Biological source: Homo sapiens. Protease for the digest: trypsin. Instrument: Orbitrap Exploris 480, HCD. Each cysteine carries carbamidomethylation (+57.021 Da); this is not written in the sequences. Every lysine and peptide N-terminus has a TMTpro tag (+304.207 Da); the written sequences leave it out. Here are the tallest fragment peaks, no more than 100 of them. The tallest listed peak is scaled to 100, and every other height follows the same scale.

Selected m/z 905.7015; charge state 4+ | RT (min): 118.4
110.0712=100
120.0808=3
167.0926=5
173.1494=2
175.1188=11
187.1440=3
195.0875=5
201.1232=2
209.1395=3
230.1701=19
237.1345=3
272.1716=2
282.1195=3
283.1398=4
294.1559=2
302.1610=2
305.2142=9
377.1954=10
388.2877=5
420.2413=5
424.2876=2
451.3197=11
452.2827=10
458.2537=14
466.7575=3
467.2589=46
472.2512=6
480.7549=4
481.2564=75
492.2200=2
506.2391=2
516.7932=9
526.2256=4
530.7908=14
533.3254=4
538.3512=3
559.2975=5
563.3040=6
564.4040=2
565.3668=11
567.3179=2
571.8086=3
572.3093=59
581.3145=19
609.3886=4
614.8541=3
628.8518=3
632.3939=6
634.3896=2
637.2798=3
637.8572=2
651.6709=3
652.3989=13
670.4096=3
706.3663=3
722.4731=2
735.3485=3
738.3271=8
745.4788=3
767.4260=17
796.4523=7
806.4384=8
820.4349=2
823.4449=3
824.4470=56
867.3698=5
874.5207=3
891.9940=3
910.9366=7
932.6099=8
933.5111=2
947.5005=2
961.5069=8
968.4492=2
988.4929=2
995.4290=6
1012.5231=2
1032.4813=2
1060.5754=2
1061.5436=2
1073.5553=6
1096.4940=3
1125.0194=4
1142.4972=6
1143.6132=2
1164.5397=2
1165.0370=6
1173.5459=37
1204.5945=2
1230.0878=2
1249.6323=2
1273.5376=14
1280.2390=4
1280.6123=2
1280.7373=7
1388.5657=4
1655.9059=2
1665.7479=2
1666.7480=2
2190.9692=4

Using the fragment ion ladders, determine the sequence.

Neutral precursor mass: 3618.777 Da, from m/z 905.7015 at charge 4+.

y ions read from the C-terminal end; the starting point is water plus a proton (19.018):
y1 175.1188: +156.1010 = R
y3 377.1954: +202.0766 = tentatively A + M, or D + S, or T + T, order unknown
y4 506.2391: +129.0437 = E
y5 637.2798: +131.0407 = M
y6 738.3271: +101.0473 = T
y7 867.3698: +129.0427 = E
y8 995.4290: +128.0592 = Q
y9 1142.4972: +147.0682 = F
y10 1273.5376: +131.0404 = M
y11 1388.5657: +115.0281 = D
Step from the last y ion to MH+: 2231.22 = a stretch that the mass alone does not identify

b-ion ladder, read starting at the N-terminus, from a single proton (1.007):
b1 452.2827: +451.2754 = F with the terminal +304.21
b2 565.3668: +113.0841 = L/I
b3 652.3989: +87.0321 = S
b4 767.4260: +115.0271 = maybe D
b5 824.4470: +57.0210 = G
b6 961.5069: +137.0599 = H
b7 1060.5754: +99.0685 = V

The complement of y 1388.5657 lies 1171.65 from b 1060.5754: a stretch that the mass alone does not identify

Reading, N- to C-terminus: FLS(115.0271 Da)GHV(1171.65 Da)DMFQETME(202.0766 Da)R (unresolved stretches are given as masses). Mass does not tell L from I, so L stands for either.

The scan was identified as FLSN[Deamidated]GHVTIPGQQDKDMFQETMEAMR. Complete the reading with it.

115.0271 Da is N[Deamidated], whose residues add up to 115.027.
1171.65 Da is TIPGQQDK[TMTpro], whose residues add up to 1171.652.
202.0766 Da is AM, whose residues add up to 202.078.
The whole peptide comes to 3618.777 Da, against 3618.777 measured.

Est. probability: 99%
Matched peaks: 175.1188 y1, 377.1954 y3, 506.2391 y4, 637.2798 y5, 738.3271 y6, 867.3698 y7, 995.4290 y8, 1142.4972 y9, 1273.5376 y10, 1388.5657 y11, 910.9366 y12++, 968.4492 y13++, 1032.4813 y14++, 1125.0194 y16++, 1173.5459 y17++, 1230.0878 y18++, 1280.6123 y19++, 452.2827 b1, 565.3668 b2, 652.3989 b3, 767.4260 b4, 824.4470 b5, 961.5069 b6, 481.2564 b6++, 1060.5754 b7, 530.7908 b7++, 581.3145 b8++, 637.8572 b9++, 1164.5397 y17-H2O++, 1165.0370 y17-NH3++, 634.3896 b3-H2O, 806.4384 b5-H2O, 472.2512 b6-H2O++, 1143.6132 b8-H2O, 572.3093 b8-H2O++, 628.8518 b9-H2O++, 424.2876 a1, 796.4523 a5, 933.5111 a6, 167.0926 GH-CO internal, 195.0875 GH internal, 201.1232 LS internal, 209.1395 HV-CO internal, 237.1345 HV internal, 283.1398 PGQ internal, 294.1559 GHV internal, 526.2256 PGQQD internal, 110.0712 immonium H, 120.0808 immonium F, 305.2142 cleaved tag